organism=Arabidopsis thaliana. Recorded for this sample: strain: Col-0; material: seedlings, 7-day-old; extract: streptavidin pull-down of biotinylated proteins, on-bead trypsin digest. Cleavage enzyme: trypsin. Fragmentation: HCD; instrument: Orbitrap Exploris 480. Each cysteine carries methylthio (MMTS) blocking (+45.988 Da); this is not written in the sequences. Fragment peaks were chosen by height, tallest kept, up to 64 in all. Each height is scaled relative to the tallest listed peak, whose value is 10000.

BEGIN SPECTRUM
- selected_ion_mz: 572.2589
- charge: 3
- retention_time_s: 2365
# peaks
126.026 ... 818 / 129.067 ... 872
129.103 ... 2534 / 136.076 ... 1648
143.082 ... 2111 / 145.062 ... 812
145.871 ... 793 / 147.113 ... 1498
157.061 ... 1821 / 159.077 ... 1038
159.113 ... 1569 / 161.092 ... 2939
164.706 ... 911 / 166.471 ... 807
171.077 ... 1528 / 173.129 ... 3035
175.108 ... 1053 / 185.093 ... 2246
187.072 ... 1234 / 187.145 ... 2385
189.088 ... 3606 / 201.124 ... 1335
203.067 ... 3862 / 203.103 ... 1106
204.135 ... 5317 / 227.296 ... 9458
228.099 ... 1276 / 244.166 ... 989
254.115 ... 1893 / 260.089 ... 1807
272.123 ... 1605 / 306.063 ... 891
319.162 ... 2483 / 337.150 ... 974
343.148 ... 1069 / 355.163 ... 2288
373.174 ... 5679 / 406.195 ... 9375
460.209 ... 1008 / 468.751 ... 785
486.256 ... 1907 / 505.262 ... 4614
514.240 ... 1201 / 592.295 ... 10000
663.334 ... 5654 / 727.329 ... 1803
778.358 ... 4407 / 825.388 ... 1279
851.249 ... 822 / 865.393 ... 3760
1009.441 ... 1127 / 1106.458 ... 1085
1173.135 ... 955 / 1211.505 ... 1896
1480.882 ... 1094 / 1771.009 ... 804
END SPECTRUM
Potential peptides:
- STTTISDGSSDASVSDGK - 99%
Mass error: +0.5 ppm
Intensity explained: 68%
Bond coverage: 12 of 17
Cleavage: one end was not made by the enzyme
Order not fixed by the main ion series: S1-T2, T3-I5, S6-D7, G8-S9
Interpreted peaks:
592.295,y6
406.195,y4
373.174,b4-H2O
663.334,y7
204.135,y2
505.262,y5
778.358,y8
203.067,int SD
865.393,y9
189.088,b2
173.129,int IS-CO
161.092,a2
129.103,y1-H2O
319.162,y3
185.093,int TT-H2O
486.256,b5-H2O
1211.505,y13
260.089,int SDG
272.123,b3-H2O
171.077,b2-H2O
147.113,y1
201.124,int IS
187.072,int DA
1009.441,y11
203.103,int TT
1106.458,y12-H2O
175.108,int TT-CO
159.077,int AS
145.062,int GS